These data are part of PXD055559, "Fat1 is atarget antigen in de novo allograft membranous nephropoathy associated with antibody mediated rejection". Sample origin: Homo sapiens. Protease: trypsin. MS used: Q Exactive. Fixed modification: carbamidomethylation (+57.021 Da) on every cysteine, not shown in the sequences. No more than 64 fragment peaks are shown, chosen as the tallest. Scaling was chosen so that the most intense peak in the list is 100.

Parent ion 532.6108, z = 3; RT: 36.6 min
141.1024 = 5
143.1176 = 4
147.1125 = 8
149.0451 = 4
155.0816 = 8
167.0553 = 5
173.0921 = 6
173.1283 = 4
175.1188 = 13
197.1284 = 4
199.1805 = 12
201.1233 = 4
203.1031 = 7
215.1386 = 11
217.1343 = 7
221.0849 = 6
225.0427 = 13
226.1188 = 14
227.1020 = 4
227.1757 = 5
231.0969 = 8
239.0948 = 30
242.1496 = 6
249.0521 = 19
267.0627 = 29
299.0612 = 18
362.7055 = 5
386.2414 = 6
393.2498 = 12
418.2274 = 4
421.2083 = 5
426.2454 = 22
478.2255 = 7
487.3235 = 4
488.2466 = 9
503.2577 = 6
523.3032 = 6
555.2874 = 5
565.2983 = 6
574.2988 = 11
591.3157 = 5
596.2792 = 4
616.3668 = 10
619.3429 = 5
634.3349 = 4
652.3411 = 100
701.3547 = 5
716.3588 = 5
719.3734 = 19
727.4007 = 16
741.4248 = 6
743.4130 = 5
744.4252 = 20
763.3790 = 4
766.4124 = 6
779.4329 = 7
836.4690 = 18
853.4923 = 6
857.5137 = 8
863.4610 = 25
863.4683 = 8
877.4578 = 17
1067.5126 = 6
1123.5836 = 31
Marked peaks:
y1 +R: 175.1188
y4 +GPP: 426.2454
y5 +E: 555.2874
y6 +P: 652.3411
y8 +PQ: 877.4578
y9(2+) +Q: 503.2577
b2 +GP: 155.0816
b5 +PPE: 478.2255
b6 +L: 591.3157
b7 +Q: 719.3734
y6-H2O: 634.3349
y7-NH3: 763.3790
b7-H2O: 701.3547
PPPE internal: 421.2083
PPELQ internal: 565.2983
Sequences that fit:
  GPPPELQPQPEGPPR (99%)
Calculated mass: 1594.8104 Da; Precursor mass error: +0.1 ppm; Explained intensity: 32%; Bond coverage: 8 of 14; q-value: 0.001; Protein: Laminin subunit alpha-5 (LAMA5, O15230); Organism: Homo sapiens; Precursor neutral mass: 1594.811 Da; Residues whose order the peaks leave open: G1-P2, P3-E5, P8-Q9, G12-P14